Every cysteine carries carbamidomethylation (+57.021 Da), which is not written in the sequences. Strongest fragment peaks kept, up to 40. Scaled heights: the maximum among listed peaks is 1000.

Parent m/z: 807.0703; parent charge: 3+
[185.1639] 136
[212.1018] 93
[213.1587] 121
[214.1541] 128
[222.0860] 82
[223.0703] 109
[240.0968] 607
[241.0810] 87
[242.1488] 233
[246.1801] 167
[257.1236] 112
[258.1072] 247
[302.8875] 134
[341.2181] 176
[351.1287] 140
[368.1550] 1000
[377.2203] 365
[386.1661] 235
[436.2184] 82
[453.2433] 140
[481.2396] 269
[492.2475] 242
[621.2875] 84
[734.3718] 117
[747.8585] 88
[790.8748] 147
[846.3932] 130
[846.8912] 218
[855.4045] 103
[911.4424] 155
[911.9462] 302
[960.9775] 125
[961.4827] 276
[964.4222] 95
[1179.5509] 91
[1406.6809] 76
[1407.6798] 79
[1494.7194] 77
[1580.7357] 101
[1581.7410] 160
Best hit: EQQIVIQSSGGLSKDDIEN[+0.9840]MVK (firm)
Calculated mass: 2418.1948 Da; Mass error: -2.4 ppm; Explained intensity: 86%; Protein: Stress-70 protein, mitochondrial (Hspa9, P38647); Location: 542-563; Order not fixed by the main ion series: E1-Q2, I6-Q7, G10-L12, S13-K14, V21-K22
Matched peaks: 368.1550: b3-H2O | 240.0968: b2-H2O | 377.2203: y3 | 911.9462: y17 2+ M+1 | 961.4827: y18 2+ M+1 | 481.2396: b4-H2O | 258.1072: b2 | 492.2475: y4 | 386.1661: b3 | 242.1488: internal QI | 846.8912: y16-NH3 2+ M+1 | 341.2181: internal QIV | 246.1801: y2 | 1581.7410: y15 M+1 | 911.4424: y17 2+ | 790.8748: y15 2+ | 185.1639: internal IV-CO | 846.3932: y16-NH3 2+ | 214.1541: internal QI-CO | 960.9775: y18 2+ | 213.1587: internal IV | 734.3718: y6 | 257.1236: internal QQ | 1580.7357: y15 | 964.4222: y8 | 1179.5509: y10 | 241.0810: b2-NH3 | 621.2875: y5 | 1407.6798: y13 M+1 | 1406.6809: y13

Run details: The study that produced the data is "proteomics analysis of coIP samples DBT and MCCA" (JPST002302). Organism: Mus musculus. The digesting enzyme was trypsin. Run on Q Exactive, fragmented with HCD.